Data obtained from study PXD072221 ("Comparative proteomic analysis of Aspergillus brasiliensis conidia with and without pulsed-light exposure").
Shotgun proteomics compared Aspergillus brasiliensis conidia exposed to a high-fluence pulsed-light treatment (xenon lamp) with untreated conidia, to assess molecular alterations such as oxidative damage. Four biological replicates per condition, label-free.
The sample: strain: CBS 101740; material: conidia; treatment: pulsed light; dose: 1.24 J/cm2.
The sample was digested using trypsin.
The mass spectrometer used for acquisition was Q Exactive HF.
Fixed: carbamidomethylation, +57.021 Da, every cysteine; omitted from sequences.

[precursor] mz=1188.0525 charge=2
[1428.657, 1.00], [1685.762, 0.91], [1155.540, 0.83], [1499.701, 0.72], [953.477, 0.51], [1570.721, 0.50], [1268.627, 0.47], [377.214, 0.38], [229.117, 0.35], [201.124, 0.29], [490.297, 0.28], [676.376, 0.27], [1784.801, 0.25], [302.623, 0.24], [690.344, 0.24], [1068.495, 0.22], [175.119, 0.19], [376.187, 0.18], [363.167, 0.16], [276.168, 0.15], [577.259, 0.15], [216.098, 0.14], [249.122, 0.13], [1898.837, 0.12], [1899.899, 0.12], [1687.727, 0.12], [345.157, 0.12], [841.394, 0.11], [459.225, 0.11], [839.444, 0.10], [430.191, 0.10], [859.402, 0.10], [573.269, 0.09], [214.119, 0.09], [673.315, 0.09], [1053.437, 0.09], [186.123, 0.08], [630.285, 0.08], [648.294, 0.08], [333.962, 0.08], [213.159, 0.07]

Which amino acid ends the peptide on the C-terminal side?
Residue: arginine (R).

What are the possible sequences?
DIFTNVDAACISDNYWLTTR (prob. 99%)

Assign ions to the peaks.
m/z 175.119: y1
m/z 186.123: NV-CO internal
m/z 201.124: a2
m/z 214.119: NV internal
m/z 216.098: TN internal
m/z 229.117: b2
m/z 249.122: FT internal
m/z 276.168: y2
m/z 345.157: ACI internal
m/z 363.167: FTN internal
m/z 376.187: b3
m/z 377.214: y3
m/z 430.191: TNVD internal
m/z 459.225: b4-H2O
m/z 490.297: y4
m/z 573.269: b5-H2O
m/z 673.315: b6-NH3
m/z 676.376: y5
m/z 690.344: b6
m/z 839.444: y6
m/z 953.477: y7
m/z 1068.495: y8
m/z 1155.540: y9
m/z 1268.627: y10
m/z 1428.657: y11
m/z 1499.701: y12
m/z 1570.721: y13
m/z 1685.762: y14
m/z 1784.801: y15

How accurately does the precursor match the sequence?
The error is +0.2 ppm relative to the theoretical m/z of 1188.0523.

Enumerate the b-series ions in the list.
b2, b3 and b6.